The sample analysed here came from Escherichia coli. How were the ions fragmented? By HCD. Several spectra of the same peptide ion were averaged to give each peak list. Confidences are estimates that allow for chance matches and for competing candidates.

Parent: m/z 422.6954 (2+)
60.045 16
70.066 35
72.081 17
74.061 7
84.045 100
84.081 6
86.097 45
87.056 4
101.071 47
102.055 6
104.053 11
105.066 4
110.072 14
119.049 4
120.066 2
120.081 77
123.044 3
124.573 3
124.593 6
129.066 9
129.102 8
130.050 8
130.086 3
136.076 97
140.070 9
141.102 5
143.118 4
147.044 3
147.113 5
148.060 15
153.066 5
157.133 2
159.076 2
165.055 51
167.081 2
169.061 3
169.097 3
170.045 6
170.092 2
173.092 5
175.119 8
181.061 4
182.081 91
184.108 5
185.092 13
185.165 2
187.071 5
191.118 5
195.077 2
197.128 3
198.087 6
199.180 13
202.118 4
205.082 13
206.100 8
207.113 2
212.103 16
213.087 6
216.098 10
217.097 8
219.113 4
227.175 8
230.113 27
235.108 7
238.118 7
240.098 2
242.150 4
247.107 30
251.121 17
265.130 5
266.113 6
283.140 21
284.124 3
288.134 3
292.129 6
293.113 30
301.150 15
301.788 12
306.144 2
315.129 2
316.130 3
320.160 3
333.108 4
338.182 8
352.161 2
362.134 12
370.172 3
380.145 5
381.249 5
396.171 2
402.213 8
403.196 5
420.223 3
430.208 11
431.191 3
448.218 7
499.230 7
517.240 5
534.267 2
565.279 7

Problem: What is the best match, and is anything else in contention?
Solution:
1. QTAFSQY (near certain)

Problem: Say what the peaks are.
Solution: 182.081 (y1) | 230.113 (b2) | 301.150 (b3) | 448.218 (b4) | 292.129 (y2-H2O) | 293.113 (y2-NH3) | 380.145 (y3-NH3) | 212.103 (b2-H2O) | 213.087 (b2-NH3) | 283.140 (b3-H2O) | 284.124 (b3-NH3) | 430.208 (b4-H2O) | 431.191 (b4-NH3) | 517.240 (b5-H2O) | 101.071 (a1) | 202.118 (a2) | 420.223 (a4) | 288.134 (AFS-H2O internal) | 306.144 (AFS internal) | 320.160 (TAF internal) | 60.045 (Imm-S) | 74.061 (Imm-T) | 84.045 (Imm-Q-NH3) | 120.081 (Imm-F) | 136.076 (Imm-Y)

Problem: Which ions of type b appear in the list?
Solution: b2, b3 and b4.